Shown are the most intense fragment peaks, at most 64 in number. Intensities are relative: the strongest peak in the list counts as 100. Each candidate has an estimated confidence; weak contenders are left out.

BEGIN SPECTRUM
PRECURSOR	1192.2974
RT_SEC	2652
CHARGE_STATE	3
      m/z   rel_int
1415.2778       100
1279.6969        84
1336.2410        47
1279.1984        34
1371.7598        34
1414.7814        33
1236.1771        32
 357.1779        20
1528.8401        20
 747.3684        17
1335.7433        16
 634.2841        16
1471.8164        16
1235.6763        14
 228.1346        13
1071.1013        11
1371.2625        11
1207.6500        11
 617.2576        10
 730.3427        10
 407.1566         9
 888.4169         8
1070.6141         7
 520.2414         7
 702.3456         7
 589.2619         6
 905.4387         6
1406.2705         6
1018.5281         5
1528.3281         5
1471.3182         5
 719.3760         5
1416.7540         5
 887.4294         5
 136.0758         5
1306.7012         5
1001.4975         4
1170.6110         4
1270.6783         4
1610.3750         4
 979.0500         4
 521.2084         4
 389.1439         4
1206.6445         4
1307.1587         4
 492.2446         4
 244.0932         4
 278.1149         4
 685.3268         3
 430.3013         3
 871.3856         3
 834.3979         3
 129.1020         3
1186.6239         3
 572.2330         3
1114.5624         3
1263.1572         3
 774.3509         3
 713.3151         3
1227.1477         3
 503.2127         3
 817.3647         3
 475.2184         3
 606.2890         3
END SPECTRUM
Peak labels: 430.3013 = y4; 1070.6141 = y19²⁺; 1235.6763 = y23²⁺; 1279.1984 = y24²⁺; 1335.7433 = y25²⁺; 1371.2625 = y26²⁺; 1414.7814 = y27²⁺; 1471.3182 = y28²⁺; 1528.3281 = y29²⁺; 228.1346 = b2; 357.1779 = b3; 520.2414 = b4; 634.2841 = b5; 747.3684 = b6; 834.3979 = b7; 905.4387 = b8; 1018.5281 = b9; 129.1020 = y1-H2O; 1170.6110 = y10-NH3; 1227.1477 = y23-NH3²⁺; 1270.6783 = y24-NH3²⁺; 1406.2705 = y27-NH3²⁺; 503.2127 = b4-NH3; 617.2576 = b5-NH3; 730.3427 = b6-NH3; 817.3647 = b7-NH3; 887.4294 = b8-H2O; 888.4169 = b8-NH3; 1001.4975 = b9-NH3; 1307.1587 = b25-H2O²⁺; 606.2890 = a5; 719.3760 = a6; 1186.6239 = p-NH3³⁺; 407.1566 = int(NEY); 136.0758 = immonium Y; 1236.1771 = y23²⁺+i; 1279.6969 = y24²⁺+i; 1336.2410 = y25²⁺+i; 1371.7598 = y26²⁺+i; 1415.2778 = y27²⁺+i; 1471.8164 = y28²⁺+i
First choice: LNEYNISAISGGTDAIAEVTVRLENQEKEVIAK (confidence 90%)
Mods: none | Error: +5.0 ppm | Matched intensity: 84% | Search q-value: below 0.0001 | Neutral mass: 3573.870 Da | Order not shown by the fragments: L1-N2, G11-D14, A15-E29, V30-K33

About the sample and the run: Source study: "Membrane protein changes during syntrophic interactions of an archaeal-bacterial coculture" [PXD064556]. The study covers Nitratidesulfovibrio vulgaris str. Hildenborough and Methanococcus maripaludis S2. Conditions of this sample: treatment: monoculture; material: whole cells; medium: CCMA medium, anaerobic, 37 °C; time: stationary phase. Digestion protease: trypsin. Run on Orbitrap Exploris 480, fragmented with HCD.